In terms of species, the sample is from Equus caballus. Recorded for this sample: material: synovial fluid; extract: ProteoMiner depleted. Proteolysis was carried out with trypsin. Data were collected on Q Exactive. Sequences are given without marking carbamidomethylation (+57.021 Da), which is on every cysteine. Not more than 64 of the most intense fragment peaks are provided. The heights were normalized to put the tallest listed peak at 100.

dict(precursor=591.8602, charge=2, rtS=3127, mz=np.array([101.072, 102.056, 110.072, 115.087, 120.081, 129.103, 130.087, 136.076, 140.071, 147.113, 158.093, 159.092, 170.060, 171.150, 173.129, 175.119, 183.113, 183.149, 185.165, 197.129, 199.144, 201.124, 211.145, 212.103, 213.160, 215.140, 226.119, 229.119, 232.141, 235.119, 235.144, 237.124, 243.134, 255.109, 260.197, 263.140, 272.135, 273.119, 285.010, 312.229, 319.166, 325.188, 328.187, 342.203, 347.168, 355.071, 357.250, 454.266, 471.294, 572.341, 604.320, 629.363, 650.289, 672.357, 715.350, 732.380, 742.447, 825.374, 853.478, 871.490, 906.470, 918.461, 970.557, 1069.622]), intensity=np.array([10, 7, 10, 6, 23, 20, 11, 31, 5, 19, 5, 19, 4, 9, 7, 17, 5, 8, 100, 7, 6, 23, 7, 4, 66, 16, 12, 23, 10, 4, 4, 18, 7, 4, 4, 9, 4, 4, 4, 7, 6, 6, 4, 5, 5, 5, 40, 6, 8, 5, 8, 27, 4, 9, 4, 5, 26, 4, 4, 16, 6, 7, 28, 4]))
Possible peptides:
* IVVELGTNPLK (confidence 99%)
Modifications: none; Elemental formula: C54H95N13O16; Intensity explained: 65%; Protein: Decorin (DCN, O46542); Taxon: Equus caballus; Specificity: one end was not made by the enzyme
Peak labels: 147.113: y1 +K; 260.197: y2 +L; 357.250: y3 +P; 471.294: y4 +N; 572.341: y5 +T; 629.363: y6 +G; 742.447: y7 +L; 871.490: y8 +E; 970.557: y9 +V; 1069.622: y10 +V; 213.160: b2 +IV; 312.229: b3 +V; 129.103: y1-H2O; 130.087: y1-NH3; 454.266: y4-NH3; 853.478: y8-H2O; 185.165: a2; 171.150: int. VV-CO; 183.149: int. PL-CO; 199.144: int. VV; 201.124: int. VE-CO; 211.145: int. PL; 212.103: int. NP; 215.140: int. EL-CO; 229.119: int. VE; 243.134: int. EL; 255.109: int. GTN-H2O; 273.119: int. GTN; 325.188: int. NPL; 328.187: int. VVE; 342.203: int. VEL; 102.056: E immonium